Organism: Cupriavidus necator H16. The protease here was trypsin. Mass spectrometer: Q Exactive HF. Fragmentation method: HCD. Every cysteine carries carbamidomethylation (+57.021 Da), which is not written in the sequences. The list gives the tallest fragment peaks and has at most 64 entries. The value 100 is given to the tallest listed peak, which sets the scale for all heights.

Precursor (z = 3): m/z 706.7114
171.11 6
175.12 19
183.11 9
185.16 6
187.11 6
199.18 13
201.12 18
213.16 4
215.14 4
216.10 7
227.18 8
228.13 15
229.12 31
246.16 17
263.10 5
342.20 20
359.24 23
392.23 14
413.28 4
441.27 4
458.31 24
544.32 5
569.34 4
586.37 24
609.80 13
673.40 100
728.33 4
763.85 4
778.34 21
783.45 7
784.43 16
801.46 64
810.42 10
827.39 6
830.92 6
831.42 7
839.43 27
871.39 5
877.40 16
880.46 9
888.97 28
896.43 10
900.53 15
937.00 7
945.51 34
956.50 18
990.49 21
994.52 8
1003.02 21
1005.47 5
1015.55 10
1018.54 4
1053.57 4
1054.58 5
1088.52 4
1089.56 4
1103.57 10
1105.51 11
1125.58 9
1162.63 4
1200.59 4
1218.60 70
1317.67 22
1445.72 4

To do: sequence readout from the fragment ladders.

In neutral form, the 3+ precursor at m/z 706.7114 has a mass of 2117.112 Da.

y series, C-terminal end first, starting from the mass of water plus a proton (19.018):
y1 175.12: +156.10 = R
y2 246.16: +71.04 = A
y3 359.24: +113.08 = L/I
y4 458.31: +99.07 = V
y5 586.37: +128.06 = Q
y6 673.40: +87.03 = S
y7 801.46: +128.06 = Q
y8 900.53: +99.07 = V
y9 1015.55: +115.02 = D
y10 1162.63: +147.08 = F
Gap between the last y ion and the whole peptide (MH+): 955.49 = a stretch that the mass alone does not identify

b series, reading in from the N-terminus, initial value a proton (1.007):
b2 229.12: +228.11 = possibly D + L/I, or E + V, or M + P (order not shown)
b3 342.20: +113.08 = L/I
b4 441.27: +99.07 = V
b? 956.50: +515.23 = a stretch that the mass alone does not identify
b? 1103.57: +147.07 = F
b? 1218.60: +115.03 = D
b? 1317.67: +99.07 = V
b? 1445.72: +128.05 = Q

These steps get as far as {228.11}LV{515.23}FDVQSQVLAR, leaving the gaps open. Leu and Ile weigh the same, so both are written L.

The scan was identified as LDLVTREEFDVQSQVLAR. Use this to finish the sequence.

LD weighs 228.111, for the gap of 228.11.
TREE weighs 515.234, for the gap of 515.23.
Its calculated mass is 2117.112 Da, and the precursor gives 2117.112.

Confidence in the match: 0.99
Peak labels:
mz,ion
673.40,y6
1218.60,b10
801.46,y7
945.51,y16^2
229.12,b2
888.97,y15^2
839.43,y14^2
586.37,y5
458.31,y4
359.24,y3
1317.67,b11
1003.02,y17^2
342.20,b3
175.12,y1
201.12,a2
956.50,b8
246.16,y2
784.43,y7-NH3
900.53,y8
228.13,VQ internal
392.23,y7-H2O^2
609.80,b10^2
1015.55,y9
1103.57,b9
783.45,y7-H2O
216.10,QS internal
831.42,b14^2 iso1
830.92,b14^2
185.16,LV-CO internal
263.10,FD internal
1445.72,b12
213.16,LV internal
413.28,a4
441.27,b4
569.34,y5-NH3
1162.63,y10
1200.59,b10-H2O